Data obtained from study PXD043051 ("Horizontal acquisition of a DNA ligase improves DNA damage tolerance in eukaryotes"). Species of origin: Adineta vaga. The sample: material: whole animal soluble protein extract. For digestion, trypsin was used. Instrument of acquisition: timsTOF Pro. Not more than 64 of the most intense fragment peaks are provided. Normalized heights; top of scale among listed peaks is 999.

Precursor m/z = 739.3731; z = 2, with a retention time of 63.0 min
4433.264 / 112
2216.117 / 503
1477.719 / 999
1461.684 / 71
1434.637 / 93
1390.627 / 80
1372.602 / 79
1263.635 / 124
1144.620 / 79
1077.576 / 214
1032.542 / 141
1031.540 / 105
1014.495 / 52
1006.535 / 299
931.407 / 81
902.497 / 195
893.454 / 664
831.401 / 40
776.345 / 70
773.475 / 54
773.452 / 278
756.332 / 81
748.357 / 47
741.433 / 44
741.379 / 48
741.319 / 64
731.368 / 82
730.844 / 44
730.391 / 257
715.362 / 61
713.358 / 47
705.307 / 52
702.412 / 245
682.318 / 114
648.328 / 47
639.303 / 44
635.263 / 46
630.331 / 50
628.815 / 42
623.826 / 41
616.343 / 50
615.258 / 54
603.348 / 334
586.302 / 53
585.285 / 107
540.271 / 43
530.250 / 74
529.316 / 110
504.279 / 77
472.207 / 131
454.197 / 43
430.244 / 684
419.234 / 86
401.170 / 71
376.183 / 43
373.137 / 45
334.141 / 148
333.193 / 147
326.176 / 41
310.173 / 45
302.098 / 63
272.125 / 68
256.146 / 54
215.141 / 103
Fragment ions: 603.348 = y5+ | 773.452 = y7+ | 702.412 = y6+ | 902.497 = y8+ | 334.141 = b3+ | 1031.540 = y9+ | 1144.620 = y10+ | 504.279 = y4+ | 776.345 = b7+ | 705.307 = b6+ | 748.357 = a7+
Rank 1: FGEIEEAVVITDR [0.90]
Modifications: none; Calculated mass: 1476.7460 Da; Matched intensity: 19%; Bonds covered: 7 of 12; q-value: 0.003; Neutral mass: 1476.732 Da; Stretches of unproven order: F1-E3, I10-R13